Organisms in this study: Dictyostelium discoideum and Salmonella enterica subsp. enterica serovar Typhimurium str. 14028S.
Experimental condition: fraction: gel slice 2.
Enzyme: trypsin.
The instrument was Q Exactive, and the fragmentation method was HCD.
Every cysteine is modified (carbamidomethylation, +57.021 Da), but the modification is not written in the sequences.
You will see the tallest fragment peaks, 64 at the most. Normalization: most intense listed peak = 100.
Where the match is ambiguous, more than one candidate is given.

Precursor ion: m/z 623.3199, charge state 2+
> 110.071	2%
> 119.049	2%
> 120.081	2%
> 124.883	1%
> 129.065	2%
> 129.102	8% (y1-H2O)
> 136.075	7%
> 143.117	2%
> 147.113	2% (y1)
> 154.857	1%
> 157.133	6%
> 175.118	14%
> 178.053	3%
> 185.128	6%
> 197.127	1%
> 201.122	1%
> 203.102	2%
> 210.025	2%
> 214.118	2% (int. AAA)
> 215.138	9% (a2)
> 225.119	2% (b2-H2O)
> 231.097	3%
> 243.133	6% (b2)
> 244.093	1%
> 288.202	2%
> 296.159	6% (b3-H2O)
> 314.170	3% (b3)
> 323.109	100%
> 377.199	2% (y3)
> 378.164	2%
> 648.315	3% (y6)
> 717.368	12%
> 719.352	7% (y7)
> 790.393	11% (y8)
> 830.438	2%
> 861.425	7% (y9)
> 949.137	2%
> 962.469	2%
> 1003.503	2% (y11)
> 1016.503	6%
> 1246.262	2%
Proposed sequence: ELAAAAAAAETEK
Match confidence: 0.99
PTMs: none; Formula: C52H88N14O21; Bonds covered: 8 of 12; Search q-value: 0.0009; Protein's organism: Dictyostelium discoideum